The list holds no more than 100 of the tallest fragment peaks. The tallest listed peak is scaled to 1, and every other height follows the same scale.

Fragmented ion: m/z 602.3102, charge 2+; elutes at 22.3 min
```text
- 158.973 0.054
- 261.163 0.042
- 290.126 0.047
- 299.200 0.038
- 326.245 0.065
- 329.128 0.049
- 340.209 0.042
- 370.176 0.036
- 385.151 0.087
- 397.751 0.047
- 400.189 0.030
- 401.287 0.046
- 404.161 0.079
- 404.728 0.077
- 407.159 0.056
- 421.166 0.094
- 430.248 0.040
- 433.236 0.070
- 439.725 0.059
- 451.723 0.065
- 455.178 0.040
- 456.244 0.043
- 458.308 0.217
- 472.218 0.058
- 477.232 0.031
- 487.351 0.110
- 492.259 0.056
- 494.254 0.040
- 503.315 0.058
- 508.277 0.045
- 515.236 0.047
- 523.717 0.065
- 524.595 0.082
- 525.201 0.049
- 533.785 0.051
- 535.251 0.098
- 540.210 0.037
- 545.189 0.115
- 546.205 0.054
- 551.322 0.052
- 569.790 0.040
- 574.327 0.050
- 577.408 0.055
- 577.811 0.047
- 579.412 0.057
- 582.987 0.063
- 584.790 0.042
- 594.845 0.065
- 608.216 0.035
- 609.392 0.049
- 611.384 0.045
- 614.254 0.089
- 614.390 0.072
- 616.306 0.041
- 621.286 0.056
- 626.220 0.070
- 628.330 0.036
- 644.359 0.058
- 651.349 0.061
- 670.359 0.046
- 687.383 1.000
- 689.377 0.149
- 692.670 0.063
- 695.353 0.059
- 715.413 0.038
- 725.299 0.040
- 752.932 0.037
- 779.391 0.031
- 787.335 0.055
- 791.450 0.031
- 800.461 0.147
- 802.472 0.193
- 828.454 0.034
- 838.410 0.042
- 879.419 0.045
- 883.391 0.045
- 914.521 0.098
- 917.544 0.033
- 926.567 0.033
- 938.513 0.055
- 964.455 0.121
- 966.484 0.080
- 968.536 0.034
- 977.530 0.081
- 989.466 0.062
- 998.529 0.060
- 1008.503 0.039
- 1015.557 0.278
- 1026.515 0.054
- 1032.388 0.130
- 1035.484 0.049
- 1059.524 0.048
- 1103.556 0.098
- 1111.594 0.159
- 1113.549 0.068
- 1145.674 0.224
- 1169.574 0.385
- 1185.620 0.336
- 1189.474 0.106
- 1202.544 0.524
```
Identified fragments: 401.287 [y3] | 458.308 [y4] | 687.383 [y6] | 800.461 [y7] | 914.521 [y8] | 1015.557 [y9] | 508.277 [y9 2+] | 404.161 [b4] | 670.359 [y6-NH3] | 998.529 [y9-NH3] | 614.254 [b6-NH3]
Match: GMTNINDGLLR
ID confidence: almost certain
Modified residues: none; Chemical formula: C49H86N16O17S; Cleavages seen: 6 of 10; Protein's organism: Homo sapiens; Observed mass: 1202.606 Da

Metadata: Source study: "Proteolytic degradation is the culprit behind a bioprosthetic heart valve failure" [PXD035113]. Species sampled: Homo sapiens. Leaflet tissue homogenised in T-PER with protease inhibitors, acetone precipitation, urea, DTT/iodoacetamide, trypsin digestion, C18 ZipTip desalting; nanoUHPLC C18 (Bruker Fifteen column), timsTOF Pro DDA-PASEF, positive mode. Protease for the digest: trypsin.